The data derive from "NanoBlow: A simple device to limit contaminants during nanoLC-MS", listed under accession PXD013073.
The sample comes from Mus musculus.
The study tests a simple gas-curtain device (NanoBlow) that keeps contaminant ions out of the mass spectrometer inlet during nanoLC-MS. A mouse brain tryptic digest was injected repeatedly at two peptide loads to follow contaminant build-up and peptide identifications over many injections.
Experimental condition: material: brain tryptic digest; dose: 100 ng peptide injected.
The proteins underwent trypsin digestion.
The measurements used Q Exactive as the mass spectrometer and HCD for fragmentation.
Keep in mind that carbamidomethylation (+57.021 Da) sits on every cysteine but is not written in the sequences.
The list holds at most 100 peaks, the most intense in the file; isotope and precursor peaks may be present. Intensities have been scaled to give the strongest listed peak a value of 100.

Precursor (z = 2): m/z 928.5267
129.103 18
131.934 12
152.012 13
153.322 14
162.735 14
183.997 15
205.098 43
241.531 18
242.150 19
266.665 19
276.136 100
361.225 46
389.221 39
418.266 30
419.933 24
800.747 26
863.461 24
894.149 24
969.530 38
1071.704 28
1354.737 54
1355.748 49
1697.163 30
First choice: FGAILGNTIFASFVGITK
Certainty: 90%
Not ruled out: none close
Formula: C89H138N20O23; Theoretical neutral mass: 1855.0244 Da; Backbone bonds with an ion: 6 of 17; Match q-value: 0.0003; Protein match: Synaptic vesicle glycoprotein 2B (Sv2b, Q8BG39); Protein positions: 636-653; Precursor neutral mass: 1855.039 Da
Peak identities:
129.103,y1-H2O
205.098,b2
242.150,internal GAI
276.136,b3
361.225,a4
389.221,b4
418.266,y4
969.530,y9
1354.737,y13
1355.748,y13 iso1